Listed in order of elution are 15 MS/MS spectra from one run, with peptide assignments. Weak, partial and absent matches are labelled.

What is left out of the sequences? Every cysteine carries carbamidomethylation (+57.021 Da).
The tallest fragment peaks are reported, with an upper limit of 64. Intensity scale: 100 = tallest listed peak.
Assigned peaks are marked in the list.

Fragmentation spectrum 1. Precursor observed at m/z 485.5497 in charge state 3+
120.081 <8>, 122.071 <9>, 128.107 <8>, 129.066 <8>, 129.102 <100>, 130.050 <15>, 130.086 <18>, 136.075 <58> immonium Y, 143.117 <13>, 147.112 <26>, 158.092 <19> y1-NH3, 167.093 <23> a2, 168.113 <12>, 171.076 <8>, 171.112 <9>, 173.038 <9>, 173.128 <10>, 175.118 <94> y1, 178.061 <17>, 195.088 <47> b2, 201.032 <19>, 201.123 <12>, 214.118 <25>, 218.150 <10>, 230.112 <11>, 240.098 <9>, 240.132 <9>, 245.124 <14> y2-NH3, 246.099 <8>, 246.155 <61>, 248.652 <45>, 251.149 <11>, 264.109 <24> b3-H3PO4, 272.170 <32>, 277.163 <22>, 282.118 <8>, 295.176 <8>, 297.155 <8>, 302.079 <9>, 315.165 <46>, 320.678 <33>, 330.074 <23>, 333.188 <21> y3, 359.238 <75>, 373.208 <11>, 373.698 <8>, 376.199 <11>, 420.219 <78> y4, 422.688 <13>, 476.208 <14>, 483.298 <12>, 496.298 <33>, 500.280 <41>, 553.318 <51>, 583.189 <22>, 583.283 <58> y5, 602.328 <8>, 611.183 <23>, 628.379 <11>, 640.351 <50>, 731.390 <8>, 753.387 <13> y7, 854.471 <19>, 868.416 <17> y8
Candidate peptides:
  GHS(ph)PKDGLYSASR: 90%

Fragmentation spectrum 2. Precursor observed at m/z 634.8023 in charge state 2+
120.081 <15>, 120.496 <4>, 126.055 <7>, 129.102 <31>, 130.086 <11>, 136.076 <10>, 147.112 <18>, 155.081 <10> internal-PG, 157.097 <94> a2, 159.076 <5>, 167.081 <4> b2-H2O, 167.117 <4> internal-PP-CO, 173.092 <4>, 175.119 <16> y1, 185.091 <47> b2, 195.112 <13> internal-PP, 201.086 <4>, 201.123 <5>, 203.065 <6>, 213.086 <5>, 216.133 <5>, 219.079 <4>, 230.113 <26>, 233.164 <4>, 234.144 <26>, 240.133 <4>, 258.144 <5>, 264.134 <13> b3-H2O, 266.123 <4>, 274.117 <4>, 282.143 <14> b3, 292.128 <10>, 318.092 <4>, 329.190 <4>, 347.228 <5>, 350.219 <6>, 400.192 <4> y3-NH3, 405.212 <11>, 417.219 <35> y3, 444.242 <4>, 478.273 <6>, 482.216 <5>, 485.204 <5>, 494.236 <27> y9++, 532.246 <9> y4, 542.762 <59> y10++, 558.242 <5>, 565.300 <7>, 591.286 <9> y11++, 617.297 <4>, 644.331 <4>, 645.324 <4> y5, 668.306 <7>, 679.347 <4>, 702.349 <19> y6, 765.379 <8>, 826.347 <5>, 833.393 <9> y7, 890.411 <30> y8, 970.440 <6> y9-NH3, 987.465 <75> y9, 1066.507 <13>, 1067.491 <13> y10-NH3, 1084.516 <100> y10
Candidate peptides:
  SPPPGMGLN(deam)QNR: 98%

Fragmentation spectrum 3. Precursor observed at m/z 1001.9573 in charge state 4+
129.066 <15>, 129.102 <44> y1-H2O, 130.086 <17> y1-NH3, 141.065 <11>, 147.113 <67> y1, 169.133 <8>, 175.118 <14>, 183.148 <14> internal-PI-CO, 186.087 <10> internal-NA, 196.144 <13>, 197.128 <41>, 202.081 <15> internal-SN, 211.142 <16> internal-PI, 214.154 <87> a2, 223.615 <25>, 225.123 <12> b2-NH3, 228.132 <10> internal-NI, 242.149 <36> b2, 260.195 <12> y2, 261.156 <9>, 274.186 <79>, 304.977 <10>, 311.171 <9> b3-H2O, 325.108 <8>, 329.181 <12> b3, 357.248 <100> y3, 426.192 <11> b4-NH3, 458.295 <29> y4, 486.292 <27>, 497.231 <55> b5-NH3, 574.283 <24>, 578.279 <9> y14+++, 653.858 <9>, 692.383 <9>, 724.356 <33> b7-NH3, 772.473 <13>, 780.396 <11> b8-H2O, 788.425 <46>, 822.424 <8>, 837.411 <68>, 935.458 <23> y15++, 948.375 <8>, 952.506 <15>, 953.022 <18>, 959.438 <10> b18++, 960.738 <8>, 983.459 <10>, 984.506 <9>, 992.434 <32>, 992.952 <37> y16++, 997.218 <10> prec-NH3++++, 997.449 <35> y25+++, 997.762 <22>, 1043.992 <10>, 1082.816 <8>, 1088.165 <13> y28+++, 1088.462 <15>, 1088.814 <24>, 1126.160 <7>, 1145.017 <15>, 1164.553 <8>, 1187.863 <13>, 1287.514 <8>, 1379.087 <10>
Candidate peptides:
  QLSNANIGQSPHTDDHSDTDHEEDRDNQQFLTPIK with an M+2 precursor: 70%
  QLSNANIGQSPHTDDHSDTDHEEDRDN(deam)QQFLTPIK with an M+1 precursor: 10%
  none of these: 20%
A deamidated peptide is hard to tell from a heavier isotope of the unmodified one.

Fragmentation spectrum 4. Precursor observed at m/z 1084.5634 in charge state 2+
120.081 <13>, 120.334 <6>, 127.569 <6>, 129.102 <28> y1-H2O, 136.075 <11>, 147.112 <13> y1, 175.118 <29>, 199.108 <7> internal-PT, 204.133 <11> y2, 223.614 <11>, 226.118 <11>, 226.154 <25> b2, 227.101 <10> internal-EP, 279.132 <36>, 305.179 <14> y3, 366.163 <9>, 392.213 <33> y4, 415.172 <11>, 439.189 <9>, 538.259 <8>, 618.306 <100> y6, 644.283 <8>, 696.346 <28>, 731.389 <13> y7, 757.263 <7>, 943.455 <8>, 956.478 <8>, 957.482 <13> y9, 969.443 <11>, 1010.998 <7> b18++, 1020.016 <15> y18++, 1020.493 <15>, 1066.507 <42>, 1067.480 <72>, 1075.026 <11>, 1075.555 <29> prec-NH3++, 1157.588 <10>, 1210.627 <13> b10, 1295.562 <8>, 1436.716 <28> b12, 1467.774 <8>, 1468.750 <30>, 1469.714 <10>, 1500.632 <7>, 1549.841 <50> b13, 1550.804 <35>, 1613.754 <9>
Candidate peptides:
  KPTLNLEEREPELPESTGK with an M+1 precursor: 99%

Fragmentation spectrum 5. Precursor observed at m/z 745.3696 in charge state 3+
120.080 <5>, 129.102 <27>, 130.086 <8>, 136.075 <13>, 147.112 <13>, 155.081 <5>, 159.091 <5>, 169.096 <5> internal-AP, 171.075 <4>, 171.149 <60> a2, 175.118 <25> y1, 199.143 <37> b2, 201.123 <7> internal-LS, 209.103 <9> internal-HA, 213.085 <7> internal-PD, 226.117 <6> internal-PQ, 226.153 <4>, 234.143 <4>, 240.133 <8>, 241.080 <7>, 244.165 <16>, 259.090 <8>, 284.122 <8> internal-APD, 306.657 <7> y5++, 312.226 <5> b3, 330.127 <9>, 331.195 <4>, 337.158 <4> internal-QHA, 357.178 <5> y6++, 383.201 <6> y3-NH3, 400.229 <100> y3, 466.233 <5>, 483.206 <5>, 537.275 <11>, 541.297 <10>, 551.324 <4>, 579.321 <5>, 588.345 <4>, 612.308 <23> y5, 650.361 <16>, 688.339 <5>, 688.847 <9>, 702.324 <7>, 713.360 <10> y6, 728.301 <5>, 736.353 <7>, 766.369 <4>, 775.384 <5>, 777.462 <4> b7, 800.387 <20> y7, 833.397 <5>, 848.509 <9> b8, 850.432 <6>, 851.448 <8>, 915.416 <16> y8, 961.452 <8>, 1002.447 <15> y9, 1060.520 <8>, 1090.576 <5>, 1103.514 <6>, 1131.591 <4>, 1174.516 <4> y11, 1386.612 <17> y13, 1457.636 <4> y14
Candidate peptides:
  VVLSLQHAPDATSN(deam)STPDPQR: 99%

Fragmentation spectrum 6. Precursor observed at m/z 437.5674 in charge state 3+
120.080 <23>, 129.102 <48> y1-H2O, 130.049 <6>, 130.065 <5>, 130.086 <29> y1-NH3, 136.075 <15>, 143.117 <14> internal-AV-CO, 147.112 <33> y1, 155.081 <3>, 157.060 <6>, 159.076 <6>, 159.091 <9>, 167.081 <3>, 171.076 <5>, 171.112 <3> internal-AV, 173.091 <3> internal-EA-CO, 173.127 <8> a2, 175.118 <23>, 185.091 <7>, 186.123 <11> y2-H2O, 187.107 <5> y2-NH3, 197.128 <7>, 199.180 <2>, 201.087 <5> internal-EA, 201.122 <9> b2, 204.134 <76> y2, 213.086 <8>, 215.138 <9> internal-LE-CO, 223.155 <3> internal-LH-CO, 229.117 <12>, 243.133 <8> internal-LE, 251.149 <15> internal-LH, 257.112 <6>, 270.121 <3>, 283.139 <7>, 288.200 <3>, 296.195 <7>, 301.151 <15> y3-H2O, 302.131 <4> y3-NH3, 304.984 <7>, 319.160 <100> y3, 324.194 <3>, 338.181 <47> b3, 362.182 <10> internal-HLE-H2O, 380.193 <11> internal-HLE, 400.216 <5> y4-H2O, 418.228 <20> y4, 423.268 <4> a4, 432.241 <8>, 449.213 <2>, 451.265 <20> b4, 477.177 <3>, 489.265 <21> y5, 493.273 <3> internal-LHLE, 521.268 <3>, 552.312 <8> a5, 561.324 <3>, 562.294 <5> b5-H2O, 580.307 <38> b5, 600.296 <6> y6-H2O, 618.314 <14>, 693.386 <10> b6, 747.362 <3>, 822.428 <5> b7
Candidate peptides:
  SLHLELEAVN(deam)GK: 99%

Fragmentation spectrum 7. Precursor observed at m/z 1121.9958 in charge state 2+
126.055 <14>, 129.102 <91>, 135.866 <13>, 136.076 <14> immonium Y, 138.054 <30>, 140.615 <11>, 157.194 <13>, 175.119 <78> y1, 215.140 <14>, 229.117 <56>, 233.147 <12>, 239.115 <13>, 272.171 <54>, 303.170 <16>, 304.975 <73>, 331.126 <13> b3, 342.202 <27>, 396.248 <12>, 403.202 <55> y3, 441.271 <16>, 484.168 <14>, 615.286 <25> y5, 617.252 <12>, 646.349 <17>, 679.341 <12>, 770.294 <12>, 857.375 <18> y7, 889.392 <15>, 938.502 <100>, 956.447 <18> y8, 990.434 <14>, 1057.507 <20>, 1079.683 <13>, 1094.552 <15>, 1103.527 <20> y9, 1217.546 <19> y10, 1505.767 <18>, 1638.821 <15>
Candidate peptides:
  QDSSTGSYSINFVQNPN(deam)NNR: 75%
  QDSSTGSYSINFVQNPNNN(deam)R: 15%
These differ only in where the modification sits.

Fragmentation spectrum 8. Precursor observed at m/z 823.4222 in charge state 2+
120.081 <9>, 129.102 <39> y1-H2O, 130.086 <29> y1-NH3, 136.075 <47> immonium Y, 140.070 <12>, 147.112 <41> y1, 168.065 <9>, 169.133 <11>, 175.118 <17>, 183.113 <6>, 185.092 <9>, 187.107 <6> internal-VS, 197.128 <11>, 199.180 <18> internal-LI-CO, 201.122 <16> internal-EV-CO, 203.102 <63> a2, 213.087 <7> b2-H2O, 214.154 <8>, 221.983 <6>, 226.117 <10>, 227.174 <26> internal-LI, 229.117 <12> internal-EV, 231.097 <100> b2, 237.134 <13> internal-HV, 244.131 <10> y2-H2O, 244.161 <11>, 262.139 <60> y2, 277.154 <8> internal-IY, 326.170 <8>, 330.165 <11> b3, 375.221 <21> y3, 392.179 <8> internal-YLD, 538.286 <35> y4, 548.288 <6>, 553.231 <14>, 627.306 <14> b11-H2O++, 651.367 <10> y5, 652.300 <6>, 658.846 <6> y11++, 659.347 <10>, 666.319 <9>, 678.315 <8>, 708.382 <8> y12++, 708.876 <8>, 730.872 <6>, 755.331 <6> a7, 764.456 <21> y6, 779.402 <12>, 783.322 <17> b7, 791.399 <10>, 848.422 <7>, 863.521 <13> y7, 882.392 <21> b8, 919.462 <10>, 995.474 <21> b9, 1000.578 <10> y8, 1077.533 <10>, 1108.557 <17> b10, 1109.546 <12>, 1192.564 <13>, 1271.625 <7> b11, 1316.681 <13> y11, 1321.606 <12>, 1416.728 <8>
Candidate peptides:
  TEVSN(deam)NHVLIYLDK: 60%
  TEVSNN(deam)HVLIYLDK: 40%
These differ only in where the modification sits.

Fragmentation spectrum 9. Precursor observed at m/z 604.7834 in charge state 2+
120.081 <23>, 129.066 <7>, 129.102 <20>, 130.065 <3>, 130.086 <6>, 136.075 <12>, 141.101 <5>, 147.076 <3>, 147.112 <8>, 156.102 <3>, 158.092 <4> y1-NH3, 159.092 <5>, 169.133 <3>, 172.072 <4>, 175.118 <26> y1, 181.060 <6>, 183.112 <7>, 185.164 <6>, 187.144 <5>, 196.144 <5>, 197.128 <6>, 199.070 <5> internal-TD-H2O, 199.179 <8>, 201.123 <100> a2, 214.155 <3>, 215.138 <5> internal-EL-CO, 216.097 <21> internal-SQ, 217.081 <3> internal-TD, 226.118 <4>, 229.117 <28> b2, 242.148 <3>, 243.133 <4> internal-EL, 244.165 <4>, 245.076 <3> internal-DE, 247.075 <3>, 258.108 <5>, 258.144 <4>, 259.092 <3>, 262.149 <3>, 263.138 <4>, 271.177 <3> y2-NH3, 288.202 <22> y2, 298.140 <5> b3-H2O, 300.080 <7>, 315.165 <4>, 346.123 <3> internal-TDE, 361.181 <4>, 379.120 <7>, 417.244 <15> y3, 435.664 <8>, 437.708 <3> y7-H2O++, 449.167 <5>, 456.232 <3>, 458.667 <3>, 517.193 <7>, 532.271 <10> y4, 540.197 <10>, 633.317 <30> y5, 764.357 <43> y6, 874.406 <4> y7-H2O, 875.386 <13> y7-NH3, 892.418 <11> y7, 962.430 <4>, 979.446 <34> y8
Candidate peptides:
  DLSQMTDELR with an M+1 precursor: 99%

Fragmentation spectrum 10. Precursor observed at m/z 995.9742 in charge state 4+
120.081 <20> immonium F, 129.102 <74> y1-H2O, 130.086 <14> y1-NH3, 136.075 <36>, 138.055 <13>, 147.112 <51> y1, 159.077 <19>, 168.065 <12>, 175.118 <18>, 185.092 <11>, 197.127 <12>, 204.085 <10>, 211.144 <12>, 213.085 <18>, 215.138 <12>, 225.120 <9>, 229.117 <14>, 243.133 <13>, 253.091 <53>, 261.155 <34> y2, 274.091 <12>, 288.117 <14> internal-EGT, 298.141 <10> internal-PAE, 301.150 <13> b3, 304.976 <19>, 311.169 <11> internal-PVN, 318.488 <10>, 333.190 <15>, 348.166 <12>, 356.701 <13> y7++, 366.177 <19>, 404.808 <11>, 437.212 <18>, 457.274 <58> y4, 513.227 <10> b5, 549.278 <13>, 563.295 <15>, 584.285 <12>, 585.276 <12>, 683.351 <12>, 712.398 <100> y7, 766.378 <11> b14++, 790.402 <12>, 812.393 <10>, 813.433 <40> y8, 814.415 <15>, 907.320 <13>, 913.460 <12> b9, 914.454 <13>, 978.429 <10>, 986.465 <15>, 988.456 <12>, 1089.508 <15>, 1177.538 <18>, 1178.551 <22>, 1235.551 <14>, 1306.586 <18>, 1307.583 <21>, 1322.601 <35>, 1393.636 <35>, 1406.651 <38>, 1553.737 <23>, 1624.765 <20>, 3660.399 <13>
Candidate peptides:
  KGDPDTTVVKVEFDEEFSGTPAEGTGEETLTPSAPVNK with an M+2 precursor: 60%
  none of these: 40%

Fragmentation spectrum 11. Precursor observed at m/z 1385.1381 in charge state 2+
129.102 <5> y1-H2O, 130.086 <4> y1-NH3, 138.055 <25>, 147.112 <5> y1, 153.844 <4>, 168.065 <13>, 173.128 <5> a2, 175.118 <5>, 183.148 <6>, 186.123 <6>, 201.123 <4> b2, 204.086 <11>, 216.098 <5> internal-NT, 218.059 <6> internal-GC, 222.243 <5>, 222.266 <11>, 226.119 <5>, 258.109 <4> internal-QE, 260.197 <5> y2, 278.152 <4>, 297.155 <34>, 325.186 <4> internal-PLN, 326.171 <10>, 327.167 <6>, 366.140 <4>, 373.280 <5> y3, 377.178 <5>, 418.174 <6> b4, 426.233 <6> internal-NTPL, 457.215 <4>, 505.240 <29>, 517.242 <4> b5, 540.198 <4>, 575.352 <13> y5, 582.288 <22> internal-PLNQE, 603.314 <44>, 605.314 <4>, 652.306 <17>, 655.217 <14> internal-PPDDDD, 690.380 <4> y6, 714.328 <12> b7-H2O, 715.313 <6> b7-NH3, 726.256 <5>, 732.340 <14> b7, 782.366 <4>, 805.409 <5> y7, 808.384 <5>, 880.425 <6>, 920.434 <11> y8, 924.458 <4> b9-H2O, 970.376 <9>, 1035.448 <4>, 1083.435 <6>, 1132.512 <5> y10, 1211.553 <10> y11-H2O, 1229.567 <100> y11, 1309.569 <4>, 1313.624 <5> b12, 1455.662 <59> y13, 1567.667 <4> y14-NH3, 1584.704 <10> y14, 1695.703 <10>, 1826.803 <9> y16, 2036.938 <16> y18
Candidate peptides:
  SLGCVNTPLNQEPEPPDDDDAMLLK with an M+1 precursor: 99%

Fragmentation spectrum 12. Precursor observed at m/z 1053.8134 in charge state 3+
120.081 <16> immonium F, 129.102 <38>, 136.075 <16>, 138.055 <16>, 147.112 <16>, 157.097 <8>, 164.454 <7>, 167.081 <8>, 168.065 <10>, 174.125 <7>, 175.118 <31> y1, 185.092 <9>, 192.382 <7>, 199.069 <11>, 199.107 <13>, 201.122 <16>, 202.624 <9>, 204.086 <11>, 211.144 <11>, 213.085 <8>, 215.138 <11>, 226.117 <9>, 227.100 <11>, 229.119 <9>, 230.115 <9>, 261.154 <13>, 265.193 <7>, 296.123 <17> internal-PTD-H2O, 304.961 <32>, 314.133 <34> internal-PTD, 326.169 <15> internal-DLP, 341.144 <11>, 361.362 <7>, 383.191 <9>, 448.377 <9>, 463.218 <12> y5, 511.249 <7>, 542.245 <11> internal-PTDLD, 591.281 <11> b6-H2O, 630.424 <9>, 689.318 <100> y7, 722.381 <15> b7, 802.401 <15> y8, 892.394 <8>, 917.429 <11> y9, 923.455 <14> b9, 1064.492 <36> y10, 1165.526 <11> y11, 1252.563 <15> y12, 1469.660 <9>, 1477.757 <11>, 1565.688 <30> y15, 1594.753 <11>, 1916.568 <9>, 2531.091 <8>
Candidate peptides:
  GDVHSLLSNPTDLDEPSESTFDLPEGSSGR with an M+1 precursor: 90%

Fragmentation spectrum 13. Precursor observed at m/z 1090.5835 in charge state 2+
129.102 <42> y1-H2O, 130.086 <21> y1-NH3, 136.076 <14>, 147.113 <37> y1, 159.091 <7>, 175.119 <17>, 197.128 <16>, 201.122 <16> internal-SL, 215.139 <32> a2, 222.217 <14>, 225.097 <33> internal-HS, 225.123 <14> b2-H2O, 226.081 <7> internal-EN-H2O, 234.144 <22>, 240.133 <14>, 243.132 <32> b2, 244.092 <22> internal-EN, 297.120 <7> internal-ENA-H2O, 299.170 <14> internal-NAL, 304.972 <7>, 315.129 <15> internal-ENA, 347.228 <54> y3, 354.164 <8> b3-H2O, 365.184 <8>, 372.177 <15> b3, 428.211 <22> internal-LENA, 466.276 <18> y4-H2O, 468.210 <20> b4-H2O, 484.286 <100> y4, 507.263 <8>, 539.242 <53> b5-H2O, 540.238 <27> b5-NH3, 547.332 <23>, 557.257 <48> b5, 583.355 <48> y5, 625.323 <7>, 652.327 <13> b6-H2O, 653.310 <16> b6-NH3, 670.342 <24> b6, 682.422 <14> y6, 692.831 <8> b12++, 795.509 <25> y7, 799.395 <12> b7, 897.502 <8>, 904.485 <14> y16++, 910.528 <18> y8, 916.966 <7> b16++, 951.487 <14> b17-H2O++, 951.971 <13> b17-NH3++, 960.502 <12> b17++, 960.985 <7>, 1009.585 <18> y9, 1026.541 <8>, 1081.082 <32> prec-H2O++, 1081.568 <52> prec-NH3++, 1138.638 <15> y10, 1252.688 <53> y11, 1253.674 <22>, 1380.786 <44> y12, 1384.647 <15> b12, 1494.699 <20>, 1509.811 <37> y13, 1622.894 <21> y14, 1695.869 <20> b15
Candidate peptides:
  ELENALEKNEVDLVVHSLK with an M+1 precursor: 99%

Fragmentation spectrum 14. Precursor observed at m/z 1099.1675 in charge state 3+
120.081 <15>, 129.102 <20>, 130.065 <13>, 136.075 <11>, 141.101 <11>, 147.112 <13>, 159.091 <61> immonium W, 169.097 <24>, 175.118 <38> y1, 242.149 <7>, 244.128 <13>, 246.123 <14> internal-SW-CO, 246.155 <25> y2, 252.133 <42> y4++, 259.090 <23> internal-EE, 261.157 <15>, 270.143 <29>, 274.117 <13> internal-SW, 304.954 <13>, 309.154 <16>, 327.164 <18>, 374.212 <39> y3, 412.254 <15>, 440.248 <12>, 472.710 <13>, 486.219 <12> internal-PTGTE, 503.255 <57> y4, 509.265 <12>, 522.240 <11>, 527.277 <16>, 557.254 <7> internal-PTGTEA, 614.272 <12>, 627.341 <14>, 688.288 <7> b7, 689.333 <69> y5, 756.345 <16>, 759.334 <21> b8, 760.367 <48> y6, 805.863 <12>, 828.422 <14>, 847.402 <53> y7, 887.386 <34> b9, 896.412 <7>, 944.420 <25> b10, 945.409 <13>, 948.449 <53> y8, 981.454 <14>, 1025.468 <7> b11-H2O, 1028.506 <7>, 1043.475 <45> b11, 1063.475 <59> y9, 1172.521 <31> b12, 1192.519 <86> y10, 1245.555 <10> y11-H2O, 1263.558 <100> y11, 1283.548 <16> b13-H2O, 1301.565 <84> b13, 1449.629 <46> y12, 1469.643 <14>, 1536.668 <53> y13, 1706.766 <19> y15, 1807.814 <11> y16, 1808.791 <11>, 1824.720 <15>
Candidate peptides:
  MPTGTEAAQGVEEP(ox)ATGLSWAEDTSAWEQAR with an M+3 precursor: 90%

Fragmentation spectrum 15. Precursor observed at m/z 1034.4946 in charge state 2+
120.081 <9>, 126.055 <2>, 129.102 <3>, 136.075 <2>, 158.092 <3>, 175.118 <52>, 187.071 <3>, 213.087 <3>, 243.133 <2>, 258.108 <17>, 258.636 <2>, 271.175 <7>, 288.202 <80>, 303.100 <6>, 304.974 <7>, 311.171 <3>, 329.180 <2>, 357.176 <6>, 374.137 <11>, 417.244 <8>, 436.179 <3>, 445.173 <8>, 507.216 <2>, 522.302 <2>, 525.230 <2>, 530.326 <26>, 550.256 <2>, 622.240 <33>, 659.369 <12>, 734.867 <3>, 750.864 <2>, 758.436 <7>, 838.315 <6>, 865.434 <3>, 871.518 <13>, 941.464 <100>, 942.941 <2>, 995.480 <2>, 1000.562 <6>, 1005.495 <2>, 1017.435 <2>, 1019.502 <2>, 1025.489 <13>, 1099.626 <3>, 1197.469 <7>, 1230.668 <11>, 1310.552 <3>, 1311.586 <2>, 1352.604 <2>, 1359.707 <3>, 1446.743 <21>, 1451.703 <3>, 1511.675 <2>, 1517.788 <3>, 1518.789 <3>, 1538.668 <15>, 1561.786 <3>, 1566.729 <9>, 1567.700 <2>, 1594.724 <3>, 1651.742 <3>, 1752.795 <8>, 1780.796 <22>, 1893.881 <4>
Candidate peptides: unknown

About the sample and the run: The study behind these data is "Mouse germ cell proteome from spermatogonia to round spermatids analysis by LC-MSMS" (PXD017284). Sample: Mus musculus. Conditions of this sample: material: male germ cells; fraction: fraction 1. Digested with trypsin. Acquisition details: instrument Q Exactive HF, fragmentation HCD.